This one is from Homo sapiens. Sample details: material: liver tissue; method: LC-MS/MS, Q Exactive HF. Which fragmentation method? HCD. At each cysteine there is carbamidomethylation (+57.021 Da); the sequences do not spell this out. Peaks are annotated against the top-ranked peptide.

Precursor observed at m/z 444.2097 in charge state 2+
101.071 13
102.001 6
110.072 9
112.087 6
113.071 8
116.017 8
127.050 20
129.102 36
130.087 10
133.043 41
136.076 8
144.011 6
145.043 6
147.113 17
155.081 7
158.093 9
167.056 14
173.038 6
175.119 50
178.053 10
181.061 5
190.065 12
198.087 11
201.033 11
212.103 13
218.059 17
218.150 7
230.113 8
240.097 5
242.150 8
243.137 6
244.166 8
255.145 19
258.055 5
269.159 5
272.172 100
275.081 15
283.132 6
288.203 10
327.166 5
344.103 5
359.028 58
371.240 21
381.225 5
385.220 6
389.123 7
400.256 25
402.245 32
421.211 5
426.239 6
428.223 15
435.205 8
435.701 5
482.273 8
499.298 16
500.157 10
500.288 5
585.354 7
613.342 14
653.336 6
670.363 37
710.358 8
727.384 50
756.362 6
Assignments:
  272.172 y2
  175.119 y1
  727.384 y7
  133.043 a1
  670.363 y6
  371.240 y3
  255.145 y2-NH3
  218.059 b2
  499.298 y4
  275.081 b3
  613.342 y5
  101.071 Imm-Q
  190.065 a2
  500.157 b5-NH3
  158.093 y1-NH3
  710.358 y7-NH3
  435.205 precursor-H2O²⁺
  482.273 y4-NH3
  389.123 b4
  112.087 Imm-R-NH3
  653.336 y6-NH3
  435.701 precursor-NH3²⁺
Peptide call: CGGNQVPR
Chance of being right: 99%
Modifications: only the fixed ones
Formula: C34H58N14O12S
Calculated mass: 886.4079 Da
Intensity explained: 51%
Protein: Cytosolic 10-formyltetrahydrofolate dehydrogenase (ALDH1L1, O75891)
Location: 774-781
Measured neutral mass: 886.405 Da